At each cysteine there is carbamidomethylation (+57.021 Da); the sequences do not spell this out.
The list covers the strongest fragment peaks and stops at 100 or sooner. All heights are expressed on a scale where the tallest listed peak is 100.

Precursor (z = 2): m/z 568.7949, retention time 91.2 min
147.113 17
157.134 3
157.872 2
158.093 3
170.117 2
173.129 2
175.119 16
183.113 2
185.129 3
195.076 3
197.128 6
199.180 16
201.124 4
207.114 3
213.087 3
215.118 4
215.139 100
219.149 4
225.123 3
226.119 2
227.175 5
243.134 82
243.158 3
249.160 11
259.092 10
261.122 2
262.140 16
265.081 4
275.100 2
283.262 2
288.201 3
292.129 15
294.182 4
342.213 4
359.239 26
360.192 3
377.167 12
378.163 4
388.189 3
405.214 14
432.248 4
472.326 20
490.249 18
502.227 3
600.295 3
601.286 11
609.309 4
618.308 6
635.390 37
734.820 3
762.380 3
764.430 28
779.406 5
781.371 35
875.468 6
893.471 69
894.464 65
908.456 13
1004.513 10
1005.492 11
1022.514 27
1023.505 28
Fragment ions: [(215.139, "a(2)"), (243.134, "b(2)"), (894.464, "y(7)"), (781.371, "y(6)"), (1023.505, "y(8)"), (490.249, "y(4)"), (147.113, "y(1)"), (262.140, "y(2)"), (292.129, "internal-YQ"), (405.214, "internal-IYQ"), (377.167, "y(3)"), (601.286, "y(5)-NH3"), (1005.492, "y(8)-H2O"), (618.308, "y(5)"), (600.295, "y(5)-H2O"), (225.123, "b(2)-H2O")]
Best match: IEIYQLDDK [very high]
Theoretical neutral mass: 1135.5761 Da | Mass error: -0.8 ppm | Intensity explained: 52% | Taxon: Bdellovibrio bacteriovorus | Order not shown by the fragments: none

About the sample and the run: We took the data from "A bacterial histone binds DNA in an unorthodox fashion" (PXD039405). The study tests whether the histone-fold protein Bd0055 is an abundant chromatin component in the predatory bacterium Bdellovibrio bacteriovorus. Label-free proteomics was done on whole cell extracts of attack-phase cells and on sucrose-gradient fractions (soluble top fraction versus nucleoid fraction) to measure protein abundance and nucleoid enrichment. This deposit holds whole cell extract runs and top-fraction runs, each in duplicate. Conditions of this sample: organism: Bdellovibrio bacteriovorus; material: cells; extract: whole cell extract; method: Q Exactive, HCD, 120 min gradient. The proteins were cleaved with trypsin. Fragmentation by HCD.